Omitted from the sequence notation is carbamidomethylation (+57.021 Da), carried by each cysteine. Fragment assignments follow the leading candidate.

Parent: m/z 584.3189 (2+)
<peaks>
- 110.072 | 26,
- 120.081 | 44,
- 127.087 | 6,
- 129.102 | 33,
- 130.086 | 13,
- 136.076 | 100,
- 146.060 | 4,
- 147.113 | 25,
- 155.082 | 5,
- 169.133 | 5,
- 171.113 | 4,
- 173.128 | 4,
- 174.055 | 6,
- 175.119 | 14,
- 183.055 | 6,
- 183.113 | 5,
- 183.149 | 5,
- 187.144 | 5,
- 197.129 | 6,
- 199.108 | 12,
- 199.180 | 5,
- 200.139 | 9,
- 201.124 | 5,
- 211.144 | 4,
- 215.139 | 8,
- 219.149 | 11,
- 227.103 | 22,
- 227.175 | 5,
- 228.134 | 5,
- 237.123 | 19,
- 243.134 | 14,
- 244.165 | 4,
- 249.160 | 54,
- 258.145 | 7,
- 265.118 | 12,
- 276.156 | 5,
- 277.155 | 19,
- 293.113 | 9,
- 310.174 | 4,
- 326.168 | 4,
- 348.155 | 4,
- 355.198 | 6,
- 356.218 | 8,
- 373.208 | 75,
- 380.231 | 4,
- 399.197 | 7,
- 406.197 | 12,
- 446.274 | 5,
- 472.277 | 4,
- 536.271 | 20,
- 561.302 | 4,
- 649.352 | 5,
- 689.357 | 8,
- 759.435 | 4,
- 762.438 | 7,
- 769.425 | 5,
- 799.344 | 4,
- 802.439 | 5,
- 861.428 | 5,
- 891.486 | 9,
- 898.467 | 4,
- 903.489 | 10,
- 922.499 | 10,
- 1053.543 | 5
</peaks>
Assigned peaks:
y1-H2O 129.102
y1-NH3 130.086
imm Y 136.076
y1 147.113
PE-CO internal 199.108
LL-CO internal 199.180
EL-CO internal 215.139
PE internal 227.103
LL internal 227.175
EL internal 243.134
a2 249.160
y2-H2O 258.145
YE-CO internal 265.118
y2 276.156
b2 277.155
YE internal 293.113
y3-H2O 355.198
ELL internal 356.218
y3 373.208
b3 406.197
y4 536.271
y5 649.352
y6 762.438
y7 891.486
Sequence: LYELLYPEK
Reliability: 99%
Modifications: none
Elemental formula: C57H86N10O16
Monoisotopic mass: 1166.6223 Da
Error: +0.8 ppm
Cleavages seen: 7 of 8
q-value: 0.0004

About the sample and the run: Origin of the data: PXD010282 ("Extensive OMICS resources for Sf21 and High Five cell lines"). The study's record names Spodoptera frugiperda and Trichoplusia ni. Sample conditions: strain: Sf21; material: cells; extract: tryptic peptides, high pH reversed-phase prefractionated; method: MaxQuant Andromeda peak list, HCD FTMS. The enzyme used for digestion was trypsin. Fragments with a clear isotope pattern were recalculated as singly charged ions.